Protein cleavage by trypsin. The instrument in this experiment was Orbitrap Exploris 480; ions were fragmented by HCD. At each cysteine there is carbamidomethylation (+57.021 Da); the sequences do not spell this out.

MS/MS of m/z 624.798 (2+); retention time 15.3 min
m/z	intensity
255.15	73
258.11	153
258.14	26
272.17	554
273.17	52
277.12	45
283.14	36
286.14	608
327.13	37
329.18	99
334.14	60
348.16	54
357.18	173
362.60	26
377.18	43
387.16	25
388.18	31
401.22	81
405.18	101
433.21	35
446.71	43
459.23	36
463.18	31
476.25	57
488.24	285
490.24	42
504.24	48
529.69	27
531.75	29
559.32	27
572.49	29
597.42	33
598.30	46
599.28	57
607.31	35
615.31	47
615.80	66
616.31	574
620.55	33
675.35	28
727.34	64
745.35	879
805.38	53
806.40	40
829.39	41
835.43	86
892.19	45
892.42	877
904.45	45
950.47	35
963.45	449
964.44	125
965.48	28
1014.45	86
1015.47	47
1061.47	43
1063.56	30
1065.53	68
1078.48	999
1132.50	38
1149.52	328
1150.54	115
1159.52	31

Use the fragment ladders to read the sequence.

The precursor has m/z 624.798 and charge 2+, which gives a neutral mass of 1247.581 Da.

From a start of water plus a proton (19.018), the y ions read from the C-terminal end:
y2 272.17: +253.15 = a gap that may be P + R (this step gives no order)
y3 401.22: +129.05 = E
y4 488.24: +87.02 = S
y5 616.31: +128.07 = Q
y6 745.35: +129.04 = E
y7 892.42: +147.07 = F
y8 963.45: +71.03 = A
y9 1078.48: +115.03 = D
y10 1149.52: +71.04 = A
End of the y ladder to MH+: 99.07 = V

b ions in order from the N-terminus, measured from a proton (1.007):
b ion 286.14: +285.13 = a gap that may be E + R, or V + W (this step gives no order)
b ion 357.18: +71.04 = A
b ion 504.24: +147.06 = F

So far the sequence reads VADAFEQSE<253.15>, with masses in place of the unread parts.

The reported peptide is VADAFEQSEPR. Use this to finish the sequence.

253.15 = PR (calculated 253.154)
Total: 1247.578 Da calculated, 1247.581 Da from the precursor.

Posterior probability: 99%
Fragment assignments: 255.15 -> y2-NH3+; 258.11 -> int EQ; 272.17 -> y2+; 277.12 -> int FE; 286.14 -> b3+; 329.18 -> a4+; 334.14 -> int DAF; 357.18 -> b4+; 387.16 -> int FEQ-H2O; 401.22 -> y3+; 405.18 -> int FEQ; 446.71 -> y7++; 463.18 -> int DAFE; 476.25 -> a5+; 488.24 -> y4+; 504.24 -> b5+; 598.30 -> y5-H2O+; 599.28 -> y5-NH3+; 616.31 -> y5+; 727.34 -> y6-H2O+; 745.35 -> y6+; 892.42 -> y7+; 963.45 -> y8+; 1078.48 -> y9+; 1149.52 -> y10+